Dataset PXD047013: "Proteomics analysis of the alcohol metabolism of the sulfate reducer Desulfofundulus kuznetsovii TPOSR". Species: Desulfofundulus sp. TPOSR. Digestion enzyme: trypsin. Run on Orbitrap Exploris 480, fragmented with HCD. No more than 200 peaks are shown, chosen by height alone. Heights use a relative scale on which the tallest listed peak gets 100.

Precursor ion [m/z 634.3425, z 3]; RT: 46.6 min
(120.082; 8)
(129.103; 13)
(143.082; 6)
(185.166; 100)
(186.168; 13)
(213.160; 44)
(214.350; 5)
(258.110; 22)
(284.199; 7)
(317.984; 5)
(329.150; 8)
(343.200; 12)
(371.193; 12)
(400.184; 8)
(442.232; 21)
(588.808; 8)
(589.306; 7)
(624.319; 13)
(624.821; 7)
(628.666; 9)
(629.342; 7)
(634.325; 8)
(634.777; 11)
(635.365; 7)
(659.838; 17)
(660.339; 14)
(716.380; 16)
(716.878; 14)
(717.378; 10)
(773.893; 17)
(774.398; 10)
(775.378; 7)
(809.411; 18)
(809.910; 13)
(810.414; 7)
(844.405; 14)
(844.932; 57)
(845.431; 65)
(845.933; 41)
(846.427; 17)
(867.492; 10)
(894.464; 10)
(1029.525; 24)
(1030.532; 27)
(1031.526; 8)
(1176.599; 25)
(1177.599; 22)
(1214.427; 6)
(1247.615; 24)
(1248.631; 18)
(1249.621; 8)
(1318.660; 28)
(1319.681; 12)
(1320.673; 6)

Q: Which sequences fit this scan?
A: LVAADIAAFGKFMEVYR
Conf.: 99%
Alternatives: none in contention

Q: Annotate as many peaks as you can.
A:
a2: 185.17
y15++ 13C: 845.43
y15++: 844.93
b2: 213.16
y15++ 13C2: 845.93
y11: 1318.66
y8 13C: 1030.53
y9: 1176.60
y8: 1029.53
internal AAD: 258.11
y9 13C: 1177.60
y14++: 809.41
y11++: 659.84
y13++: 773.89
y15++ 13C3: 846.43
y12++: 716.38
y12++ 13C: 716.88
y11++ 13C: 660.34
y6: 844.41
y14++ 13C: 809.91
a2 13C: 186.17
y10++: 624.32
internal AADI: 371.19
y12++ 13C2: 717.38
y13++ 13C: 774.40
y16++: 894.46
prec-NH3+++: 628.67
F immonium: 120.08
b3: 284.20
y14++ 13C2: 810.41
y10++ 13C: 624.82
internal AA: 143.08

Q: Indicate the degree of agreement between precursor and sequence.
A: Taking 634.3378 as the calculated m/z, the error equals +7.3 ppm.

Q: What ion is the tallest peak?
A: That's a2 at m/z 185.166, in other words the first 2 residues (LV), charge 1+, minus CO.

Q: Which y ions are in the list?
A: y6, y8, y9, y10, y11, y12, y13, y14, y15 and y16.